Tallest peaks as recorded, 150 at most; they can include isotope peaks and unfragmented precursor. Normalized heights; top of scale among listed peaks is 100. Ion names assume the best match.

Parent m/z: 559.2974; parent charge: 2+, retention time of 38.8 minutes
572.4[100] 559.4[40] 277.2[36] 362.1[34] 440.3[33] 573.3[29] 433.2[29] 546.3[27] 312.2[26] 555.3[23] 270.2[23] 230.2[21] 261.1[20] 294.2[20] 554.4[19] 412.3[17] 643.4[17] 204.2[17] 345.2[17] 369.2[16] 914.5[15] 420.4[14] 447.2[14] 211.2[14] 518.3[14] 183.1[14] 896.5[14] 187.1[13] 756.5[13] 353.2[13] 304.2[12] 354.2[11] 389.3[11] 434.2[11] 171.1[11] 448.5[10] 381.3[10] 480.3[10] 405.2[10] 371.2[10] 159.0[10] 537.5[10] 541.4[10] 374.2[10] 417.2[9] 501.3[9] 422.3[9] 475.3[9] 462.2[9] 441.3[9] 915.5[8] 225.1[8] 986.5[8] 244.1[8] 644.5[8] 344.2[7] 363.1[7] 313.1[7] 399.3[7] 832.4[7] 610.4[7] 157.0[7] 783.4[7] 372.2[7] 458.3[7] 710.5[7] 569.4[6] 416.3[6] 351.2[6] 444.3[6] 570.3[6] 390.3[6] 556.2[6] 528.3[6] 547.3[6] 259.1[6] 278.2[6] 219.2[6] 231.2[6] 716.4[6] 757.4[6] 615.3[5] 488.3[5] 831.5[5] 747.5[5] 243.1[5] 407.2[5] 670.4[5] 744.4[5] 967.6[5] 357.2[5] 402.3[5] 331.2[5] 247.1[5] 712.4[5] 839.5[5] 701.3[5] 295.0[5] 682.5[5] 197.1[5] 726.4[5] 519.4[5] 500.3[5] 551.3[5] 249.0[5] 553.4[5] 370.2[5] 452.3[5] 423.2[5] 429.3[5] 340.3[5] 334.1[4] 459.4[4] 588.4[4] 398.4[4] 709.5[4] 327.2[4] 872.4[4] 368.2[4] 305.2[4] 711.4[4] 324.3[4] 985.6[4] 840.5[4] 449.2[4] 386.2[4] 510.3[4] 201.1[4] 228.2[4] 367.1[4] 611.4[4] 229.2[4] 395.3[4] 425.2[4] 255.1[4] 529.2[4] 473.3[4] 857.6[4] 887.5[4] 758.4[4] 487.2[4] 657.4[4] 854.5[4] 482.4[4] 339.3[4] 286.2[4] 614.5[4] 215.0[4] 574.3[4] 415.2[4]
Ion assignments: [(171.1, "b2"), (187.1, "y2-NH3"), (204.2, "y2"), (243.1, "y3-H2O"), (244.1, "y3-NH3"), (261.1, "y3"), (270.2, "b3"), (344.2, "y4-H2O"), (345.2, "y4-NH3"), (362.1, "y4"), (363.1, "y4 isotope"), (389.3, "a4"), (399.3, "b4-H2O"), (417.2, "b4"), (458.3, "y5-NH3"), (475.3, "y5"), (518.3, "a5"), (528.3, "b5-H2O"), (546.3, "b5"), (547.3, "b5 isotope"), (555.3, "y6-NH3"), (556.2, "y6-NH3 isotope"), (572.4, "y6"), (573.3, "y6 isotope"), (643.4, "b6"), (644.5, "b6 isotope"), (756.5, "b7"), (757.4, "b7 isotope"), (839.5, "b8-H2O"), (857.6, "b8"), (896.5, "b9-H2O"), (914.5, "b9"), (915.5, "b9 isotope"), (967.6, "b10-H2O"), (985.6, "b10"), (986.5, "y10-H2O")]
Top hit: IGVFEPLTGAN
Probability correct: 99%
Other candidates: none in contention
Modifications: none
Elemental formula: C51H80N12O16
Calculated mass: 1116.5815 Da
Matched intensity: 37%
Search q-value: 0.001
Precursor neutral mass: 1116.580 Da

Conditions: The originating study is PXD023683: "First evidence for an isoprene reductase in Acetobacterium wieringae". Conditions of this sample: organism: enrichment culture (Acetobacterium wieringae and Comamonas sp.); material: cells; medium: H2/bicarbonate minimal medium; treatment: isoprene; time: 10 days. Proteolysis was carried out with trypsin. Instrument: Orbitrap Fusion Lumos; fragmentation: HCD. The fragment scans are low resolution (about ±0.5 m/z).